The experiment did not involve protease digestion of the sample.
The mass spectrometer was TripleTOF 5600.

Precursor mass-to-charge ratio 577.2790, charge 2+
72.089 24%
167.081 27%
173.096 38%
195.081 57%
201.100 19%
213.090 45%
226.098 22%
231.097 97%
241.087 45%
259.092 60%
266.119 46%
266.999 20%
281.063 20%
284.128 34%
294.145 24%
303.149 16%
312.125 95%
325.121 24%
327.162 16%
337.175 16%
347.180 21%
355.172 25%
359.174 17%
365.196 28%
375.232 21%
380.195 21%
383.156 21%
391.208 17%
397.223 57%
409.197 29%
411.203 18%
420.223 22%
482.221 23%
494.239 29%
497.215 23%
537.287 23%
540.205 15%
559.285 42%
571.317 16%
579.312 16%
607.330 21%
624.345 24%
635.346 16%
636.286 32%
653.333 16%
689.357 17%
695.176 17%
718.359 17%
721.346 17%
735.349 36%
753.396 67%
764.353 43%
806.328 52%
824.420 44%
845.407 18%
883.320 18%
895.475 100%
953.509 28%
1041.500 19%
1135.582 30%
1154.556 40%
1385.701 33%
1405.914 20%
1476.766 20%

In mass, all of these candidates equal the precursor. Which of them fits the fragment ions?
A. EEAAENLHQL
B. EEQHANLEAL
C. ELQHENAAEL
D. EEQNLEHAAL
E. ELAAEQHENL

Candidate A. Matched fragment ions of the b and y series: 6 for A, 2 for B, 0 for C, 2 for D and 0 for E.

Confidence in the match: near certain
Peak identities: y3 (397.223); y5 (624.345); y6 (753.396); y7 (824.420); y8 (895.475); b2 (259.092); y3-NH3 (380.195); y5-NH3 (607.330); b3-H2O (312.125); b4-H2O (383.156); a2 (231.097); internal NLH (365.196); internal ENLH (494.239)